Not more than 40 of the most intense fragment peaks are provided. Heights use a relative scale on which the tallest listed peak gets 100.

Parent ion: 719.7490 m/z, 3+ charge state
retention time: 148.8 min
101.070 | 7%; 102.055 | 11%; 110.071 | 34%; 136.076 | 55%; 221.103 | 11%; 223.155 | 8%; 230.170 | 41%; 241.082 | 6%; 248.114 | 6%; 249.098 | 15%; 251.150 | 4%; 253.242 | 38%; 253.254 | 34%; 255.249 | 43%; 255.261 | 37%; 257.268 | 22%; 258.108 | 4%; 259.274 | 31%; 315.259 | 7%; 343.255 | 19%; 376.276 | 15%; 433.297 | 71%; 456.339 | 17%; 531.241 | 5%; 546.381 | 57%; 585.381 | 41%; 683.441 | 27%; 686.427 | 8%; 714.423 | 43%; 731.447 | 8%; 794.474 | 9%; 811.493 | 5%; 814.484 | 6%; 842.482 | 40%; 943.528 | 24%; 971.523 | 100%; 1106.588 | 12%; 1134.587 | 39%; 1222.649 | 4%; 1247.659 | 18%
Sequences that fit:
- [TMT6plex]-LLEEQEYLVQHLGK[TMT6plex], very strong, 99%
Elemental formula: C93[13C]8H163N21[15N]2O28
Mass error: +0.2 ppm
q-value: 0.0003
Explained peaks: b6 = 971.52 | y2 = 433.30 | y3 = 546.38 | Imm-Y = 136.08 | b4 = 714.42 | cleaved tag = 230.17 | b3 = 585.38 | b5 = 842.48 | b7 = 1134.59 | Imm-H = 110.07 | y4 = 683.44 | a6 = 943.53 | b1 = 343.26 | b2 = 456.34 | y1 = 376.28 | a7 = 1106.59 | Imm-E = 102.06 | y5-17 = 794.47 | int(HL-28) = 223.16 | a4 = 686.43 | a1 = 315.26 | Imm-Q = 101.07 | a5 = 814.48 | y5 = 811.49 | int(HL) = 251.15 | int(EQ) = 258.11

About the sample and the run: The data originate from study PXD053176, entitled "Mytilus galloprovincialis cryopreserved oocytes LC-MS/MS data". The sample was prepared from Mytilus galloprovincialis. Enzyme used for proteolysis: trypsin. The peptides were measured on LTQ Orbitrap Elite.